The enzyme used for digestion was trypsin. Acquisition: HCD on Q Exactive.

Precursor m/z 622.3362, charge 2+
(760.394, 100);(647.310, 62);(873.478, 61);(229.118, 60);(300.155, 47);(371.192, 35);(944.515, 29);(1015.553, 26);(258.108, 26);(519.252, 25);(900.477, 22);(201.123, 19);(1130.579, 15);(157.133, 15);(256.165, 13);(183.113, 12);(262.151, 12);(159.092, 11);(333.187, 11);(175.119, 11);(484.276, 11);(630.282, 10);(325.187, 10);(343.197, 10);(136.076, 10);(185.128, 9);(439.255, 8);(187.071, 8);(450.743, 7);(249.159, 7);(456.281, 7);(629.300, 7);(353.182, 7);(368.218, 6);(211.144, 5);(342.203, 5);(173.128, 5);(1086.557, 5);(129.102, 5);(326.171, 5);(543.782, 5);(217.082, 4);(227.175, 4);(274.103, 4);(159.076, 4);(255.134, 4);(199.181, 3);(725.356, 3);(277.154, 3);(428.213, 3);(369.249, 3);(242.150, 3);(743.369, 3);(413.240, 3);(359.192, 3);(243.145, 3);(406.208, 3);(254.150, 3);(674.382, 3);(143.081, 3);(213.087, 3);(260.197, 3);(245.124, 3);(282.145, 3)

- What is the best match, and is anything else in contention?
  * LDAALLQE[+57.0215]ASR, 0.90

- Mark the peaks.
  175.119	y1
262.151	y2
333.187	y3
519.252	y4
647.310	y5
760.394	y6
873.478	y7
944.515	y8
1015.553	y9
1130.579	y10
229.118	b2
300.155	b3
371.192	b4
484.276	b5
245.124	y2-17
629.300	y5-18
630.282	y5-17
743.369	y6-17
282.145	b3-18
353.182	b4-18
201.123	a2
343.197	a4
456.281	a5
143.081	int. AA
157.133	int. AL-28
159.076	int. AS
185.128	int. AL
187.071	int. DA
199.181	int. LL-28
227.175	int. LL
242.150	int. LQ
256.165	int. AAL
258.108	int. E[+57.0215]A
369.249	int. AALL
428.213	int. LQE[+57.0215]

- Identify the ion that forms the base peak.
  m/z: 760.394 | Ion: y6 | Description: the last 6 residues (LQEASR), charge 1+

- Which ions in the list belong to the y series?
  y1, y2, y3, y4, y5, y6, y7, y8, y9 and y10.

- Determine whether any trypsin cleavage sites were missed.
  No missed sites.

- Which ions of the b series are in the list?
  b2, b3, b4 and b5.